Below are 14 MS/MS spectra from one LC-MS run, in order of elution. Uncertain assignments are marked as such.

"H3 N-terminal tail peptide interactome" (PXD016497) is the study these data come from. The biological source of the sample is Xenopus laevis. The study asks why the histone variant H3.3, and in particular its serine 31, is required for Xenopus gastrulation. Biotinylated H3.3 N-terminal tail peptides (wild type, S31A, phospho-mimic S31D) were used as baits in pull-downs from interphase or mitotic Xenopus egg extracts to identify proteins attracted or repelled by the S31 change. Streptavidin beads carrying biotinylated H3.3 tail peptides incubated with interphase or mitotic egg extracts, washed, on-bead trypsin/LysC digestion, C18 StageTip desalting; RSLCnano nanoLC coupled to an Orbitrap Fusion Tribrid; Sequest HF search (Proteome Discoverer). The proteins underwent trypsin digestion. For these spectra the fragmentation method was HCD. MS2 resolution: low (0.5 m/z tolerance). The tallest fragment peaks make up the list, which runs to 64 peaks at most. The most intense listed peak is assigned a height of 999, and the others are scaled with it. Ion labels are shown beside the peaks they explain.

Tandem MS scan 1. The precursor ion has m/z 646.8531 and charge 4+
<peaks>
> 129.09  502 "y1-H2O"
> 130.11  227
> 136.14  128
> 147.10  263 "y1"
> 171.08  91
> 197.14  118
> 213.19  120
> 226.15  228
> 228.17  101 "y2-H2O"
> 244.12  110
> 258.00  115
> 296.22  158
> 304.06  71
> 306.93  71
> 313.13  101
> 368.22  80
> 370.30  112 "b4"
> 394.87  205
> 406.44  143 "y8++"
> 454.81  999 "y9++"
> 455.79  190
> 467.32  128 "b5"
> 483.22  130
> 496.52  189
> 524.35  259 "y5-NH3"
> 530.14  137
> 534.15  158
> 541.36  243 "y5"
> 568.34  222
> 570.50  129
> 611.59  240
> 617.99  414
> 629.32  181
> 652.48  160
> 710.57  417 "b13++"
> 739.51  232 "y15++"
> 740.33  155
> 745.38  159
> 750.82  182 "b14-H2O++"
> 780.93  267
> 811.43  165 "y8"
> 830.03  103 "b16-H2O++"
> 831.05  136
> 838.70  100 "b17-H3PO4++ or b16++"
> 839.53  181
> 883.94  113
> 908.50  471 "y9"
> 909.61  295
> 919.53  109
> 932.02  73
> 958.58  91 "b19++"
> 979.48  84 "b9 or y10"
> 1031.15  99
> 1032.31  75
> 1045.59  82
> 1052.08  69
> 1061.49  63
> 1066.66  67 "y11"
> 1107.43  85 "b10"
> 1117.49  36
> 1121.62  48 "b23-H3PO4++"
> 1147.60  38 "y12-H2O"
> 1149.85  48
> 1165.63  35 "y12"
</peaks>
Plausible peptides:
  SGPKPFTS[Phospho]PKPTNVSAPAAKPVVVK (80%)
  SGPKPFT[Phospho]SPKPTNVSAPAAKPVVVK (15%)

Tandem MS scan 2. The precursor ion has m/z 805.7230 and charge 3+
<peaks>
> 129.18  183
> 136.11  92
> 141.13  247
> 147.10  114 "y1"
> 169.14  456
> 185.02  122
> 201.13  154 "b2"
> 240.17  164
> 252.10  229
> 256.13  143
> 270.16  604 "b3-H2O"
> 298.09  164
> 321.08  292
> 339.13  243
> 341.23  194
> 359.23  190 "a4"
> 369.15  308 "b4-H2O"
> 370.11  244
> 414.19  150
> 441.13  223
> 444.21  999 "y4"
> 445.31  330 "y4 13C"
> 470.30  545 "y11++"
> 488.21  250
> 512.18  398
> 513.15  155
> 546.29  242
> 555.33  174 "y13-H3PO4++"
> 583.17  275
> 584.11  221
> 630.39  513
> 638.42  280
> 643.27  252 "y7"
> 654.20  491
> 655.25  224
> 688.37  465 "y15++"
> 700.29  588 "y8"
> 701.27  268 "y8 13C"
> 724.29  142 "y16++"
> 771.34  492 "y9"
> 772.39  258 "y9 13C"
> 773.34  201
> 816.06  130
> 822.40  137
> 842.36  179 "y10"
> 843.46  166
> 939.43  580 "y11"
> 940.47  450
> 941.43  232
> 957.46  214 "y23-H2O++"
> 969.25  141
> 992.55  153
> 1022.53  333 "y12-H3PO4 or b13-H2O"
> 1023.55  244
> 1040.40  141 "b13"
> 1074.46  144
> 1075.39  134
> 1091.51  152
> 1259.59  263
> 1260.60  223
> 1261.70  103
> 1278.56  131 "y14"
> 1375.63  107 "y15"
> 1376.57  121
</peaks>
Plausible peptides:
  LSSVPSGGAAAAAPAST[Phospho]PAAGGAAPAEK (80%)
  LSSVPSGGAAAAAPAS[Phospho]TPAAGGAAPAEK (5%)

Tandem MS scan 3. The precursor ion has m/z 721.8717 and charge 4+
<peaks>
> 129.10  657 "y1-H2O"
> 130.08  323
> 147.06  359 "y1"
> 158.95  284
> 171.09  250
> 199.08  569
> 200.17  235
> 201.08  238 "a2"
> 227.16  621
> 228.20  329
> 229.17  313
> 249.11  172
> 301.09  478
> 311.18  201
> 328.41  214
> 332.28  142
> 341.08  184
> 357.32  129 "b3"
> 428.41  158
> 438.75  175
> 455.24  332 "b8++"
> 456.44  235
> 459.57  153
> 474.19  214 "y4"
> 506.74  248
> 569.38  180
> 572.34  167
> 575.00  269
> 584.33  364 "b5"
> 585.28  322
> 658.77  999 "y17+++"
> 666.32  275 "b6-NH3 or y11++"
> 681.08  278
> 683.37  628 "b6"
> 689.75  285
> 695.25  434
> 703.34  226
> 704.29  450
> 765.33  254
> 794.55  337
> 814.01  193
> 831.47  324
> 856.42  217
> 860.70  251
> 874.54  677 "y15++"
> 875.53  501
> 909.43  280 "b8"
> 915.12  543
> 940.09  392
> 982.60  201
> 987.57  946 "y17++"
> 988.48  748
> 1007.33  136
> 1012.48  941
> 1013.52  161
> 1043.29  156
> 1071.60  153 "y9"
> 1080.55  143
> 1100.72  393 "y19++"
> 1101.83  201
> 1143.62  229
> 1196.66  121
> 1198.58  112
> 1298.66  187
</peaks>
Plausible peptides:
  VEKVQVPEPESSELEMDNRLVAQQK picked at isotope +2 (90%)
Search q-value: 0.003

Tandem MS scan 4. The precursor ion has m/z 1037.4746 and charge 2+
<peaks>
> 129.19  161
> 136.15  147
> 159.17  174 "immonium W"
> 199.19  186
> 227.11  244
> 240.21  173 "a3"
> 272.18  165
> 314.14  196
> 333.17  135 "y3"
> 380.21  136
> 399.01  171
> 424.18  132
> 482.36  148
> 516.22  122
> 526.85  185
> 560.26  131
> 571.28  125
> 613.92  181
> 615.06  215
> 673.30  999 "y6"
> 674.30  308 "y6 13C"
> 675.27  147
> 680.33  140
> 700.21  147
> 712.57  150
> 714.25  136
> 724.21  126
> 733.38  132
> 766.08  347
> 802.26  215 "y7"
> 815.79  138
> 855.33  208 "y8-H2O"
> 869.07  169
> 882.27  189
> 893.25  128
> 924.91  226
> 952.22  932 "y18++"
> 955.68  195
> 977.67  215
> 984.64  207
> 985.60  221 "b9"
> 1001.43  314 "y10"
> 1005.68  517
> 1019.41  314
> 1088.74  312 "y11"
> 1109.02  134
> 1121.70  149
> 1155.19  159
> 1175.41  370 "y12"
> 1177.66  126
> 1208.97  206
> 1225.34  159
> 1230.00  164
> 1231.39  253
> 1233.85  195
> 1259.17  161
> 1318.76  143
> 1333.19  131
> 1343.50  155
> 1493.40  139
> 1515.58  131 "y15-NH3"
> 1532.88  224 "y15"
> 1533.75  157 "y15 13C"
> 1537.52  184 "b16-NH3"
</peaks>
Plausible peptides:
  AVPSWNNESSGAAEPGWGTR picked at isotope +1 (85%)
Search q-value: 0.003

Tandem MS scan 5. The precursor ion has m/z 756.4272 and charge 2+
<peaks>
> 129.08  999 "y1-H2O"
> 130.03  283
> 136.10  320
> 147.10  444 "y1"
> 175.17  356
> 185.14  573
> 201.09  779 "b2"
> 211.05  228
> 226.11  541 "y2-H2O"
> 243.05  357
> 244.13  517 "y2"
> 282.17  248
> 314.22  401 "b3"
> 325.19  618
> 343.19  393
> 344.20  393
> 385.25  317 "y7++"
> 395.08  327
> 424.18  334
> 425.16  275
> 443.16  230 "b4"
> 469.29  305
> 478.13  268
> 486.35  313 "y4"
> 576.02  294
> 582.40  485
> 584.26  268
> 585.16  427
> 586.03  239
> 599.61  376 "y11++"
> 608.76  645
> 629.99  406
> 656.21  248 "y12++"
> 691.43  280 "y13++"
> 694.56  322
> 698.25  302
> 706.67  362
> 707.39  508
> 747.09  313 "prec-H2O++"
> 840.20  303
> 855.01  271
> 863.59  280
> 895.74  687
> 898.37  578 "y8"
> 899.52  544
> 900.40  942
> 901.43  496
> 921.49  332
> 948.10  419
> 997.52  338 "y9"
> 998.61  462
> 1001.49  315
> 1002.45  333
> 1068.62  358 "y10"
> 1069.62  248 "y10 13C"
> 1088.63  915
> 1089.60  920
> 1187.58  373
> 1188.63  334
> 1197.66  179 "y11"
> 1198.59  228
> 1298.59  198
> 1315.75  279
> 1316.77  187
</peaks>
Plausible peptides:
  EALEAVEALVKNPK picked at isotope +1 (99%)
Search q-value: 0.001

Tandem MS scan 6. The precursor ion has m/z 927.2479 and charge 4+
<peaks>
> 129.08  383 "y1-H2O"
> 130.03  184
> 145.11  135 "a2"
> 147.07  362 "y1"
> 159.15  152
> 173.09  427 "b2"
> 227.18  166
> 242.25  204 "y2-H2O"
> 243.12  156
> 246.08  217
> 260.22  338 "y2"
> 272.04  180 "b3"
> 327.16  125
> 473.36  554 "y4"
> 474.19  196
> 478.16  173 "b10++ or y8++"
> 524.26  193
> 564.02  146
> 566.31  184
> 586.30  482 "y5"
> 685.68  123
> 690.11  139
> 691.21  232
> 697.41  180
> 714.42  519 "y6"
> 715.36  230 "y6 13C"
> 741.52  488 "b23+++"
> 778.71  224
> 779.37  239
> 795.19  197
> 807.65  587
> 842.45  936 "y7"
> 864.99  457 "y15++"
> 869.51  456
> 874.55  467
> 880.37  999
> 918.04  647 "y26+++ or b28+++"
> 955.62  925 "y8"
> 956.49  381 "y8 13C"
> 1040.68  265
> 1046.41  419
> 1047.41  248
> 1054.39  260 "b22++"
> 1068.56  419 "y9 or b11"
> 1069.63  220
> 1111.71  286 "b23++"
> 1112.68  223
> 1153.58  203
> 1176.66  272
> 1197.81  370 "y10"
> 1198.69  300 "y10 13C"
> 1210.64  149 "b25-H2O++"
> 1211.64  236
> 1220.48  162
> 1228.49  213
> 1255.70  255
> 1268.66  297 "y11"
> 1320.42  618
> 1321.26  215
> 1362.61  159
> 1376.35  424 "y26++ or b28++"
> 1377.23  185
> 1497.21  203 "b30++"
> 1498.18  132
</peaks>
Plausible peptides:
  TAVSN[Deamidated]KPAQGIGKKPATVGNGEDESAELIQQINVLK (40%)
  TAVSNKPAQGIGKKPATVGN[Deamidated]GEDESAELIQQINVLK (35%)
  TAVSNKPAQ[Deamidated]GIGKKPATVGNGEDESAELIQQINVLK (5%)

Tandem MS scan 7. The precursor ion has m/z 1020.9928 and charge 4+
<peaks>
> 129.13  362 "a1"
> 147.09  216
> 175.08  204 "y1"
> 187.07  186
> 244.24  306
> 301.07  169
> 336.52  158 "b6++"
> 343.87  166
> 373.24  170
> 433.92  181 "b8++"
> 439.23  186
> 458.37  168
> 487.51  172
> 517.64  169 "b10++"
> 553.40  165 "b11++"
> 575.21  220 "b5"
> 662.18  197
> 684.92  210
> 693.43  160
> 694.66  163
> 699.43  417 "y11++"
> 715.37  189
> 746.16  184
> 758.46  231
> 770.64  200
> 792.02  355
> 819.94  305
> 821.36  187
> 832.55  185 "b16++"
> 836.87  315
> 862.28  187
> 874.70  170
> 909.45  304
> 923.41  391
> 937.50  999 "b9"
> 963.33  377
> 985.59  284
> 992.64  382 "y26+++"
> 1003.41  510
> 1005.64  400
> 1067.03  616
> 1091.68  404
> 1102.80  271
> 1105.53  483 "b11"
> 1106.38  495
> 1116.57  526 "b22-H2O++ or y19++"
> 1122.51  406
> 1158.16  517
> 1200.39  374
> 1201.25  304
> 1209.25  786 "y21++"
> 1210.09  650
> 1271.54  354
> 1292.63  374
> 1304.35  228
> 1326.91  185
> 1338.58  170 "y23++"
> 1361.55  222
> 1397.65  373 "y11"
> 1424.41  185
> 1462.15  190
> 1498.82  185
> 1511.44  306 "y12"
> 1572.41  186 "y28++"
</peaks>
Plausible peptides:
  RPSYAPPPAPAPTTQMPSTPGFVGYNPYSHLAYNNYR picked at isotope +1 (85%)
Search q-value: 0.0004

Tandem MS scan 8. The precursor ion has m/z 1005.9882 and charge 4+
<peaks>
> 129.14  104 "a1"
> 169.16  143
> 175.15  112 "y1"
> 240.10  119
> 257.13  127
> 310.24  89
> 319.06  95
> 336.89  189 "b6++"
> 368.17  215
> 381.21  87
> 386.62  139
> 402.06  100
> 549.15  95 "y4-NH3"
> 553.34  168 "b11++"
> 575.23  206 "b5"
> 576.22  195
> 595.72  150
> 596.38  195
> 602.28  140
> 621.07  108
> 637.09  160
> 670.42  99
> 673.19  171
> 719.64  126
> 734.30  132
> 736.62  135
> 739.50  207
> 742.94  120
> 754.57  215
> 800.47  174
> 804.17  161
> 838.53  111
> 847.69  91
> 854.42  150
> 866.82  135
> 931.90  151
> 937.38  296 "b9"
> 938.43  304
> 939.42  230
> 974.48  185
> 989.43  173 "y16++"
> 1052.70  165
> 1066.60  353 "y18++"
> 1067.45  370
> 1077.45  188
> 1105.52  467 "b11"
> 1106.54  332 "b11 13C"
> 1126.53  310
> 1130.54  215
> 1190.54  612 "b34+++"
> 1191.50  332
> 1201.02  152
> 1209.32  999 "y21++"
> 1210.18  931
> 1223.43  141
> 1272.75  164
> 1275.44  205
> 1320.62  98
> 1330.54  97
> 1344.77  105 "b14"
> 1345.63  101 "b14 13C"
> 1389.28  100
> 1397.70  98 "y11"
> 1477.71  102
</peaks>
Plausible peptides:
  RPSYAPPPAPAPAAQMPSTPGFVGYNPYSHLAYNNYR picked at isotope +1 (90%)
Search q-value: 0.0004

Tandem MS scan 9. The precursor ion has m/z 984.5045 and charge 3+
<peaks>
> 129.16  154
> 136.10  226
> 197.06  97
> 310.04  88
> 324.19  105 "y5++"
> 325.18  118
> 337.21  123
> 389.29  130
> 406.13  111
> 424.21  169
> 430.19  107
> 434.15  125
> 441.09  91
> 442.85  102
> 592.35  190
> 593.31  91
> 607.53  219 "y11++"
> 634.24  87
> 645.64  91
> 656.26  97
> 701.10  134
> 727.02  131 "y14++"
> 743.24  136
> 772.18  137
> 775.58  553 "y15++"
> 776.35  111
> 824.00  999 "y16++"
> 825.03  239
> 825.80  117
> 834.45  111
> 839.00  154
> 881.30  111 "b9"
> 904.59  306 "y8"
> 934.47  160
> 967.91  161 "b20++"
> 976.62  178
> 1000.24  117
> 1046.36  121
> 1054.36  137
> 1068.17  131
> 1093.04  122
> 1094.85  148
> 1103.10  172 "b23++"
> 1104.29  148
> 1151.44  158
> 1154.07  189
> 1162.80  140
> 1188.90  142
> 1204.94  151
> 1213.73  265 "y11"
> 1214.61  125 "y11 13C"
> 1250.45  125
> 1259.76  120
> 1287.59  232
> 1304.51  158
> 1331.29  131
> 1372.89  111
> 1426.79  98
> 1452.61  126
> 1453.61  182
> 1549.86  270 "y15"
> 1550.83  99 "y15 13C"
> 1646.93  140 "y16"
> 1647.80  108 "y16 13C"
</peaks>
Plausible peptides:
  QSGPQSQPAPLNVPPPAAPVLGTVNDENR picked at isotope +1 (85%)
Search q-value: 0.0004

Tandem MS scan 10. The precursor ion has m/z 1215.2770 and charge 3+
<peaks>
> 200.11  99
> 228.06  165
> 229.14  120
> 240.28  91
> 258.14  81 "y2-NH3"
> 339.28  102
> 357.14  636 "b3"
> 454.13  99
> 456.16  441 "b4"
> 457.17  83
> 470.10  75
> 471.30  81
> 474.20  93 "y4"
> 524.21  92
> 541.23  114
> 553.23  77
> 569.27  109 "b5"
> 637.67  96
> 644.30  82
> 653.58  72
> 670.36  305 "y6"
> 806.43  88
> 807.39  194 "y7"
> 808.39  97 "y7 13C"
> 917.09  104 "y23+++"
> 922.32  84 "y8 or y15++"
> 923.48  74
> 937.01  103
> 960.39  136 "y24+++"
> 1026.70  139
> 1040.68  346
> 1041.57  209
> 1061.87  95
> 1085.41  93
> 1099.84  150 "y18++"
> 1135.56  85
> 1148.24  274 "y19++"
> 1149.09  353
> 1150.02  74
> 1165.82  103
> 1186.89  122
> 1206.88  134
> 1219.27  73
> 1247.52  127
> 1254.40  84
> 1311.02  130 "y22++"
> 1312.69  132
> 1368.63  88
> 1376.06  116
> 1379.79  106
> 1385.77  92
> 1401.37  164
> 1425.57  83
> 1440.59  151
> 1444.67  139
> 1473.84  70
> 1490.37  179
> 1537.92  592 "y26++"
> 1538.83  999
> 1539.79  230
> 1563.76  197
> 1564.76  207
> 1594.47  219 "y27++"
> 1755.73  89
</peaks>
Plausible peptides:
  VEQVLPVEQVQVPEPERFELEMDDHPVAQQK picked at isotope +1 (90%)
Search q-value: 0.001

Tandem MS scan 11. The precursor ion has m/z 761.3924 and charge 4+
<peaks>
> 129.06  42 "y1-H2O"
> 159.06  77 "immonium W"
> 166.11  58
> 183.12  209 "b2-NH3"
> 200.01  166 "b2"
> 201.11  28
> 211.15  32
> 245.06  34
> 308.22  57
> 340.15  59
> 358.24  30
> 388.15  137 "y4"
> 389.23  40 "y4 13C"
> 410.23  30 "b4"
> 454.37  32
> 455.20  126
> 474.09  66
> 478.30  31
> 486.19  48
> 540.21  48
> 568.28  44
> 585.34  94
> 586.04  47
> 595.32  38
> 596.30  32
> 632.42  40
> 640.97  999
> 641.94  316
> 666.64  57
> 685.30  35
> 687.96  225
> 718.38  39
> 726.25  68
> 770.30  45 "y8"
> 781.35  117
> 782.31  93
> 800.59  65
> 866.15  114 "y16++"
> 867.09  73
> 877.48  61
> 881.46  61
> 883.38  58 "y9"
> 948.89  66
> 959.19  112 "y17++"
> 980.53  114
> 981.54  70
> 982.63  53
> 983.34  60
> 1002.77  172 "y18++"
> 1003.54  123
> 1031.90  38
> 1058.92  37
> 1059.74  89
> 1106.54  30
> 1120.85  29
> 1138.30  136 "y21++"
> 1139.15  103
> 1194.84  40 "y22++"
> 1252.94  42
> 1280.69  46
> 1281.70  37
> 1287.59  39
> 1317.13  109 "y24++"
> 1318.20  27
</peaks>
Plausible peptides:
  AQPIEDISAISWNQQVQHILSSAHPSGK picked at isotope +1 (90%)
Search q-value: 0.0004

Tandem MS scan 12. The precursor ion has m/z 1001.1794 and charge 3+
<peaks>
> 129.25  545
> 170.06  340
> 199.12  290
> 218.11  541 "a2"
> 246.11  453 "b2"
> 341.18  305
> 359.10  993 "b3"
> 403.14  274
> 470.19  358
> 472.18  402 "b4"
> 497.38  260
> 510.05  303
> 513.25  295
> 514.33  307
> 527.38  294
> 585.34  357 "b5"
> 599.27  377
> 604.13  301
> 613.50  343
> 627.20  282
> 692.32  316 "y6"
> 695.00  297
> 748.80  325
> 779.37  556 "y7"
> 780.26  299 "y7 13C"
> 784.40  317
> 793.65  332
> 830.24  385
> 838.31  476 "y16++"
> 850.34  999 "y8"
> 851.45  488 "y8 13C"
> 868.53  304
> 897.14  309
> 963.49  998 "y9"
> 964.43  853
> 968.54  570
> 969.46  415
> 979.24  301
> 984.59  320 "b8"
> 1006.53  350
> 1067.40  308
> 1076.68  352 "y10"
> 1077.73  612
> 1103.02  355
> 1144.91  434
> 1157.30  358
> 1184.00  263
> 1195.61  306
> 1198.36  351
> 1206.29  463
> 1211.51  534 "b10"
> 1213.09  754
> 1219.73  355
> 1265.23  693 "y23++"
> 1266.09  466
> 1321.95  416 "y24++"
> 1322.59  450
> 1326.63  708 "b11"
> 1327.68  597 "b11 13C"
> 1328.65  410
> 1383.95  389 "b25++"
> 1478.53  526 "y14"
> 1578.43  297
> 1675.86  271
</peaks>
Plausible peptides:
  NMIILENRNIDPVSGEEILASVEETSK picked at isotope +1 (99%)
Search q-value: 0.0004

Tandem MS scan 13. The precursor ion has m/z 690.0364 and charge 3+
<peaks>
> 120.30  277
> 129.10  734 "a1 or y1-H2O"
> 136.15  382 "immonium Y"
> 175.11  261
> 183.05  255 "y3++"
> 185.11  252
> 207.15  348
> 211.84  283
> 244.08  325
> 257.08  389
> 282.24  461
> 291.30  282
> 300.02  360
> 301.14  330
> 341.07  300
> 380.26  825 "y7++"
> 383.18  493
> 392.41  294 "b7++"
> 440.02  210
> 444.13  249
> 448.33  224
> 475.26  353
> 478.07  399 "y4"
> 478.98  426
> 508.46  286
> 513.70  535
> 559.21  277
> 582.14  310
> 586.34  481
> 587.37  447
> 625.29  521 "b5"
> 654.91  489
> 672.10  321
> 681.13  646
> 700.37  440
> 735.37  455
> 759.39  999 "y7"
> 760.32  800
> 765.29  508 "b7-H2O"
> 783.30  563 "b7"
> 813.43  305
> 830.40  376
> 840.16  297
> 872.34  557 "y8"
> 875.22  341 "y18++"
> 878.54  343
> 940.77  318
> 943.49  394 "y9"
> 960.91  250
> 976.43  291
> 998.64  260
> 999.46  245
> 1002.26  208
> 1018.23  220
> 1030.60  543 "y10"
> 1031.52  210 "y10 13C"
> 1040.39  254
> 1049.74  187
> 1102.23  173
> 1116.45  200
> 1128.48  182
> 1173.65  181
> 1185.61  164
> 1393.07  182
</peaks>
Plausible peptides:
  RYAVC[Dioxidation]SALAASALPALIMSK (80%)

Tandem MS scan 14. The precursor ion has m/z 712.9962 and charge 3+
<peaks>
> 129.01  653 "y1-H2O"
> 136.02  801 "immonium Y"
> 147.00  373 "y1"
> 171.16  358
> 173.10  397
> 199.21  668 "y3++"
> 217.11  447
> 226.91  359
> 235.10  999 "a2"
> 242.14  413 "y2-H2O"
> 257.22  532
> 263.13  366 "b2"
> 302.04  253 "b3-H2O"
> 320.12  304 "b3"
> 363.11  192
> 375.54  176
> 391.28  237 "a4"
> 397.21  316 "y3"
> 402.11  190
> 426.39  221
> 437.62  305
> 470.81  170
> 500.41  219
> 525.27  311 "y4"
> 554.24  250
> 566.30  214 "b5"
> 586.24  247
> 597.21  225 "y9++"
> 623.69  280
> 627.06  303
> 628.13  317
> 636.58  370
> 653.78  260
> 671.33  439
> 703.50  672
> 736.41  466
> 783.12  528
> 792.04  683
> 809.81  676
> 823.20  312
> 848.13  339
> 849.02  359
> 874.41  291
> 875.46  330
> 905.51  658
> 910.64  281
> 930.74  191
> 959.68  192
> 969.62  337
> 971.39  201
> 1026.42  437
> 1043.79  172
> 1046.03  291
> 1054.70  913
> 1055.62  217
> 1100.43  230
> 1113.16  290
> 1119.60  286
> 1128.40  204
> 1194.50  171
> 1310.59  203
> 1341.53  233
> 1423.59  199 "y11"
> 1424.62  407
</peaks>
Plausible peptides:
  DFGVFFDDDYNYLQHLK picked at isotope +1 (99%)
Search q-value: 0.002